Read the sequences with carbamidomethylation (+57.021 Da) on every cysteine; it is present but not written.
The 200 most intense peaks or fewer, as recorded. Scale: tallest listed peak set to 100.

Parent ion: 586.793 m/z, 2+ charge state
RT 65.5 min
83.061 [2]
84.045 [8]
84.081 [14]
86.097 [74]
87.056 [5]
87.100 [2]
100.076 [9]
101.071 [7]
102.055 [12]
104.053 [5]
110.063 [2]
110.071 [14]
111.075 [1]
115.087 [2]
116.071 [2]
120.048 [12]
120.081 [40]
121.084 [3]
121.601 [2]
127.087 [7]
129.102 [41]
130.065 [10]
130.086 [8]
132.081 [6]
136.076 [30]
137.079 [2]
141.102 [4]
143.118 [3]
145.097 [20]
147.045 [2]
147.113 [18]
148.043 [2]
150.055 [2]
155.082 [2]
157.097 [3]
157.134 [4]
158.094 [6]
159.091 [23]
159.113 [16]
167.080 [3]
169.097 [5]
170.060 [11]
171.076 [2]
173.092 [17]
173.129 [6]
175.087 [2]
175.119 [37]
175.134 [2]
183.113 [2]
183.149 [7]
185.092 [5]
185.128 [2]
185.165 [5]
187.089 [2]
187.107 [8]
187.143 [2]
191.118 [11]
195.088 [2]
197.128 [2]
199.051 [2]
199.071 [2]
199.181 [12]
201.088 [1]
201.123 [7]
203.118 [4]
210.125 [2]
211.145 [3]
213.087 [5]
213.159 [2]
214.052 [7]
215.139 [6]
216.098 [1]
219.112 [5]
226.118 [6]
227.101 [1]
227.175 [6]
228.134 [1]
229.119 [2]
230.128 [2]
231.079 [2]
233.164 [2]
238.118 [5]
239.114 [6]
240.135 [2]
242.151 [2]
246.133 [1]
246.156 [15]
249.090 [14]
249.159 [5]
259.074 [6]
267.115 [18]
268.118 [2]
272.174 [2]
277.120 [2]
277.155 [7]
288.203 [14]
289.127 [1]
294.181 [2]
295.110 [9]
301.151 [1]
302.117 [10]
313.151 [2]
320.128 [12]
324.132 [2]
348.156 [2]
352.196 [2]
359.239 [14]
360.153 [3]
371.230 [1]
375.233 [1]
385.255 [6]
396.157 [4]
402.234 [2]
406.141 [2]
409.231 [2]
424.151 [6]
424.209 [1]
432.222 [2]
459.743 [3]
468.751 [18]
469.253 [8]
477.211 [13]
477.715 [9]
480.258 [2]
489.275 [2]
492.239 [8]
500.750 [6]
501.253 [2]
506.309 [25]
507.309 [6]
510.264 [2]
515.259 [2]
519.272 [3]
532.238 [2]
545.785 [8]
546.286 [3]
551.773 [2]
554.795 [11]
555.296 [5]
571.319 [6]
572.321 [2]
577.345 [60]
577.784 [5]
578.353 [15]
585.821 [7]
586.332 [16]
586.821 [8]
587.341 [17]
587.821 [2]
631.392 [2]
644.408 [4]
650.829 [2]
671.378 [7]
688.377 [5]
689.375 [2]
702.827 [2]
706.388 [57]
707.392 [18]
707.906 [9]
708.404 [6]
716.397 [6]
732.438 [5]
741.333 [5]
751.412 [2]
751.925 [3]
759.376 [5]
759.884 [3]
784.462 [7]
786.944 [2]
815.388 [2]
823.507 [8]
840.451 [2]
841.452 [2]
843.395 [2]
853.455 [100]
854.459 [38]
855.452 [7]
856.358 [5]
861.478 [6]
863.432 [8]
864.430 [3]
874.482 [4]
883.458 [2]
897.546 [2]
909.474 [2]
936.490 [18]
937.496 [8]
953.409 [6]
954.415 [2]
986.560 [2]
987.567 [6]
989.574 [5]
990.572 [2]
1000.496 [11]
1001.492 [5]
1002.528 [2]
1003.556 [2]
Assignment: ATM[Oxidation]FEAFLAR (99%)
Modifications: oxidation on M3; Elemental formula: C53H81N13O15S; Monoisotopic mass: 1171.5696 Da; Matched intensity: 53%; Backbone bonds with an ion: 8 of 9; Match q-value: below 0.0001; Order taken from the database: A1-T2
Labelled peaks: 84.045 -> imm. E-H2O | 86.097 -> imm. L/I | 87.100 -> imm. L/I 13C | 102.055 -> imm. E | 104.053 -> imm. M | 120.081 -> imm. F | 121.084 -> imm. F 13C | 145.097 -> a_2 | 155.082 -> b_2-H2O | 157.134 -> int LA-CO | 158.094 -> y_1-NH3 | 173.092 -> b_2 | 175.119 -> y_1 | 185.128 -> int LA | 191.118 -> int AF-CO | 201.088 -> int EA | 219.112 -> int AF | 231.079 -> int TM[Oxidation]-H2O | 246.156 -> y_2 | 249.090 -> int TM[Oxidation] | 267.115 -> int M[Oxidation]F-CO | 268.118 -> int M[Oxidation]F-CO 13C | 277.120 -> int FE | 295.110 -> int M[Oxidation]F | 302.117 -> b_3-H2O | 320.128 -> b_3 | 348.156 -> int FEA | 359.239 -> y_3 | 396.157 -> int TM[Oxidation]F | 406.141 -> int M[Oxidation]FE-H2O | 424.151 -> int M[Oxidation]FE | 468.751 -> y_8-CH4SO^2 | 469.253 -> y_8-CH4SO^2 13C | 492.239 -> y_8-NH3^2 | 500.750 -> y_8^2 | 501.253 -> y_8^2 13C | 506.309 -> y_4 | 507.309 -> y_4 13C | 532.238 -> b_5-CH4SO | 554.795 -> parent-CH4SO^2 | 555.296 -> parent-CH4SO^2 13C | 577.345 -> y_5 | 577.784 -> parent-H2O^2 | 578.353 -> y_5 13C | 688.377 -> y_6-H2O | 689.375 -> y_6-H2O 13C | 706.388 -> y_6 | 707.392 -> y_6 13C | 853.455 -> y_7 | 854.459 -> y_7 13C | 863.432 -> b_8-CH4SO | 864.430 -> b_8-CH4SO 13C | 936.490 -> y_8-CH4SO | 937.496 -> y_8-CH4SO 13C | 1000.496 -> y_8 | 1001.492 -> y_8 13C
Another precursor seems to contribute: WASPQSIKETFVPLR [z=3] - 288.203 -> y_2 | 385.255 -> y_3 | 631.392 -> y_5 | 732.438 -> y_6 | 861.478 -> y_7 | 989.574 -> y_8

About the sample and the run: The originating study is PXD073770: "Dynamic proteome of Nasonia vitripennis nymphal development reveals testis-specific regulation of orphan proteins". Biological source: Nasonia vitripennis. Peptides were produced with trypsin as the protease. The mass spectrometer was Q Exactive HF.